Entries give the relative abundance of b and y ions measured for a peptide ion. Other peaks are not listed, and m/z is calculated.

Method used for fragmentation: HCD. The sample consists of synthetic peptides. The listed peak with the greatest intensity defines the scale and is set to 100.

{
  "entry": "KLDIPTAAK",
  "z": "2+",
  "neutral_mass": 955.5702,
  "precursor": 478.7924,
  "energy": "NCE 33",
  "moz": [487.2875, 715.3985, 828.4825, 600.3715, 147.1128, 218.1499, 289.1870, 357.2133, 739.4349, 242.1863, 810.4720, 390.2347, 668.3978],
  "int": [100, 63, 50, 30, 24, 20, 15, 11, 11, 9, 8, 5, 4],
  "annotation": ["y5", "y7", "y8", "y6", "y1", "y2", "y3", "b3", "b7", "b2", "b8", "y4", "b6"]
}

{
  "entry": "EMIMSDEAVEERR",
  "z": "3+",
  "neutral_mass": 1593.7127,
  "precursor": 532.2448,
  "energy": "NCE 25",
  "moz": [611.2800, 545.7598, 667.8221, 502.2438, 261.0904, 444.7303, 733.3423, 175.1190, 331.2201, 380.2090, 374.1744],
  "int": [100, 78, 53, 9, 6, 6, 3, 2, 2, 2, 1],
  "annotation": ["y10^2+", "y9^2+", "y11^2+", "y8^2+", "b2", "y7^2+", "y12^2+", "y1", "y2", "y6^2+", "b3"]
}

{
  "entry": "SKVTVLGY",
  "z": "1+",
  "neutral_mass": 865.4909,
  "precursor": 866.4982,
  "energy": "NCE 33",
  "moz": [515.3188, 628.4028, 416.2504, 216.1343, 315.2027, 352.1867, 685.4243, 182.0812, 239.1026, 552.3028, 451.2551],
  "int": [100, 89, 64, 55, 45, 35, 28, 10, 10, 10, 4],
  "annotation": ["b5", "b6", "b4", "b2", "b3", "y3", "b7", "y1", "y2", "y5", "y4"]
}

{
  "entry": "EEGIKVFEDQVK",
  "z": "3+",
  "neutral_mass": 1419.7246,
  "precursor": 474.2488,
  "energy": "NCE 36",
  "moz": [765.3777, 618.3093, 489.2667, 864.4462, 383.1925, 147.1128, 246.1812, 992.5411, 496.7742, 374.2398, 259.0925, 656.3614],
  "int": [100, 69, 64, 63, 42, 38, 36, 23, 21, 20, 4, 3],
  "annotation": ["y6", "y5", "y4", "y7", "y6^2+", "y1", "y2", "y8", "y8^2+", "y3", "b2", "b6"]
}

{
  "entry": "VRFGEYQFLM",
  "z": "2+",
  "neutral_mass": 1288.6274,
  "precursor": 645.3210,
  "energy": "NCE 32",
  "moz": [880.4312, 1027.4996, 589.3093, 150.0583, 263.1424, 752.3726, 440.7192, 1140.5836, 514.2534, 376.6899, 256.1768, 410.2108, 460.2667],
  "int": [100, 88, 25, 23, 23, 21, 18, 14, 10, 6, 5, 1, 1],
  "annotation": ["b7", "b8", "b5", "y1", "y2", "b6", "b7^2+", "b9", "b8^2+", "b6^2+", "b2", "y3", "b4"]
}

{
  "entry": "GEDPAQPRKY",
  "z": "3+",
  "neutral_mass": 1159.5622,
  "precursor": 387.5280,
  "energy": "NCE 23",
  "moz": [430.2429, 487.7563, 187.0713, 563.3300, 302.0983, 691.3886, 381.7165, 762.4257, 346.1979, 552.2776, 182.0812],
  "int": [100, 88, 28, 14, 5, 5, 4, 4, 2, 2, 1],
  "annotation": ["y7^2+", "y8^2+", "b2", "y4", "b3", "y5", "y6^2+", "y6", "y5^2+", "y9^2+", "y1"]
}

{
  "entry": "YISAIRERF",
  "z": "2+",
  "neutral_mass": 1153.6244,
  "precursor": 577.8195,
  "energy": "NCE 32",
  "moz": [277.1547, 495.2800, 878.4843, 833.4516, 322.1874, 439.7458, 166.0863, 451.2299, 364.1867, 704.4090],
  "int": [100, 78, 78, 65, 61, 39, 35, 35, 30, 26],
  "annotation": ["b2", "b8^2+", "y7", "b7", "y2", "y7^2+", "y1", "y3", "b3", "b6"]
}

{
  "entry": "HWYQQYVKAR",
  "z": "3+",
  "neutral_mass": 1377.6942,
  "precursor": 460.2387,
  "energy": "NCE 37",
  "moz": [374.2510, 324.1455, 473.3195, 636.3828, 175.1190, 487.2088, 246.1561, 615.2674, 764.4413, 892.4999, 743.3260, 308.1373, 1055.5632, 237.1634, 318.6950, 187.6292, 528.2853, 906.3893, 372.1666],
  "int": [100, 96, 96, 69, 66, 51, 45, 39, 35, 19, 18, 10, 10, 4, 4, 2, 2, 2, 1],
  "annotation": ["y3", "b2", "y4", "y5", "y1", "b3", "y2", "b4", "y6", "y7", "b5", "b4^2+", "y8", "y4^2+", "y5^2+", "y3^2+", "y8^2+", "b6", "b5^2+"]
}

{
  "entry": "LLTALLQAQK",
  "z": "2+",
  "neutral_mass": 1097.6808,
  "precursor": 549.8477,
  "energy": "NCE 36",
  "moz": [872.5200, 227.1754, 147.1128, 587.3511, 700.4352, 346.2085, 399.2602, 474.2671, 771.4723, 985.6041, 275.1714, 328.2231],
  "int": [100, 94, 77, 71, 54, 39, 37, 37, 24, 20, 19, 17],
  "annotation": ["y8", "b2", "y1", "y5", "y6", "y3", "b4", "y4", "y7", "y9", "y2", "b3"]
}

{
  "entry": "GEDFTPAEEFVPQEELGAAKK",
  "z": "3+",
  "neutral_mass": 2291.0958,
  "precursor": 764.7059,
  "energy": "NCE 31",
  "moz": [1070.5841, 302.0983, 871.9516, 187.0713, 535.7957, 1169.6525, 550.2144, 474.3035, 587.3875, 845.4727, 922.4755, 1316.7208, 716.4301, 275.2078, 147.1128, 346.2449, 449.1667, 973.5313, 1445.7634, 417.2820, 585.3299, 787.9067, 1574.8060, 823.4252, 1645.8431],
  "int": [100, 35, 28, 27, 22, 12, 11, 9, 7, 7, 7, 7, 6, 5, 3, 3, 3, 3, 3, 2, 2, 2, 2, 1, 1],
  "annotation": ["y10", "b3", "y16^2+", "b2", "y10^2+", "y11", "b5", "y5", "y6", "y8", "y17^2+", "y12", "y7", "y2", "y1", "y3", "b4", "y9", "y13", "y4", "y11^2+", "y14^2+", "y14", "y15^2+", "y15"]
}

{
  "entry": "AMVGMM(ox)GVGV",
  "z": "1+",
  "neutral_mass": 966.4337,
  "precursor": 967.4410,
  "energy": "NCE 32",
  "moz": [694.2721, 478.2330, 359.1747, 490.2152, 765.3633, 203.0849, 637.2506, 609.2735, 793.3405, 175.1077, 302.1533, 274.1761, 850.3620],
  "int": [100, 99, 98, 77, 68, 61, 46, 36, 36, 20, 17, 10, 8],
  "annotation": ["b7", "y5", "b4", "b5", "y8", "b2", "b6", "y6", "b8", "y2", "b3", "y3", "b9"]
}

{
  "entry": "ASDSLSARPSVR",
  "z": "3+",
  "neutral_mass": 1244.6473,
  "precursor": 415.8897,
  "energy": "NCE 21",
  "moz": [544.2964, 587.8124, 486.7829, 386.7249, 159.0764, 443.2669, 274.1034, 343.2088, 361.1354, 458.2722],
  "int": [100, 61, 31, 13, 11, 10, 2, 1, 1, 1],
  "annotation": ["y10^2+", "y11^2+", "y9^2+", "y7^2+", "b2", "y8^2+", "b3", "y6^2+", "b4", "y4"]
}

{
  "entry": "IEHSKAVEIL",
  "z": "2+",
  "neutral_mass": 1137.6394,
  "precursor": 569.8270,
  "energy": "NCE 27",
  "moz": [894.4680, 504.2797, 448.7636, 447.7376, 132.1019, 765.4254, 245.1860, 383.2163, 896.5200, 243.1339, 513.2849, 759.4611, 380.1928, 1007.5520, 666.3569, 467.2249, 595.3198, 1025.5626, 672.4291],
  "int": [100, 90, 80, 58, 42, 40, 38, 24, 24, 23, 23, 21, 20, 16, 11, 8, 8, 5, 4],
  "annotation": ["b8", "b9^2+", "y8^2+", "b8^2+", "y1", "b7", "y2", "b7^2+", "y8", "b2", "y9^2+", "y7", "b3", "b9", "b6", "b4", "b5", "y9", "y6"]
}

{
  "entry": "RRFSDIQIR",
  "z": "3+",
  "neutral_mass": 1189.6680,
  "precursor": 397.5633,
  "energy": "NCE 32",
  "moz": [331.6721, 175.1190, 452.2434, 416.2616, 529.3456, 288.2030, 388.2141, 157.1084, 517.7907, 274.1586, 644.3726, 230.6426, 508.7854, 731.4046, 878.4730, 313.2095, 903.4796],
  "int": [100, 37, 33, 32, 26, 19, 15, 10, 5, 4, 4, 3, 3, 3, 3, 1, 1],
  "annotation": ["b5^2+", "y1", "b7^2+", "y3", "y4", "y2", "b6^2+", "b2^2+", "y8^2+", "b4^2+", "y5", "b3^2+", "b8^2+", "y6", "y7", "b2", "b7"]
}